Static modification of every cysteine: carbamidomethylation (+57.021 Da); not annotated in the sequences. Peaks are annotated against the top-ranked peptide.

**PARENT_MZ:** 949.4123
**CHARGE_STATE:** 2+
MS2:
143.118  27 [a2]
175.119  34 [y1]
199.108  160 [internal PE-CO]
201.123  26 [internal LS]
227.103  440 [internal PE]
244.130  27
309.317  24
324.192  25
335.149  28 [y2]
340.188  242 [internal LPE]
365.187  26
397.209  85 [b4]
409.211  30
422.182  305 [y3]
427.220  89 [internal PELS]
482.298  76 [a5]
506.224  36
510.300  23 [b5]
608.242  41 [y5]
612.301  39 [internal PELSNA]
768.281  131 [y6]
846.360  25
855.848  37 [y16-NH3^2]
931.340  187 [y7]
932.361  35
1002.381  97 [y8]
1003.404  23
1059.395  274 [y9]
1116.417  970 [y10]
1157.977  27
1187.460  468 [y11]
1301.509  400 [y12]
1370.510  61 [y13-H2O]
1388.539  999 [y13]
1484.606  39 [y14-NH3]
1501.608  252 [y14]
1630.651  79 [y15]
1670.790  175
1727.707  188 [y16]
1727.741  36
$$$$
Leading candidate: GLPELSNAGGAYCADSCR [99%]
Formula: C76H120N24O29S2
Matched intensity: 92%
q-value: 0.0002
Protein's organism: Trichoplusia ni
Measured neutral mass: 1896.810 Da
Residues the ladder does not order: G1-L2, A14-D15

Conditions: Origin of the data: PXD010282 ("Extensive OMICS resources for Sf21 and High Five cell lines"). Species listed for the study: Spodoptera frugiperda and Trichoplusia ni. The sample: strain: High Five; material: cells; extract: tryptic peptides, high pH reversed-phase prefractionated; method: MaxQuant Andromeda peak list, HCD FTMS. Protease: trypsin. These are deconvoluted peaks, so an ion of higher charge, the precursor included, can appear at its 1+ m/z.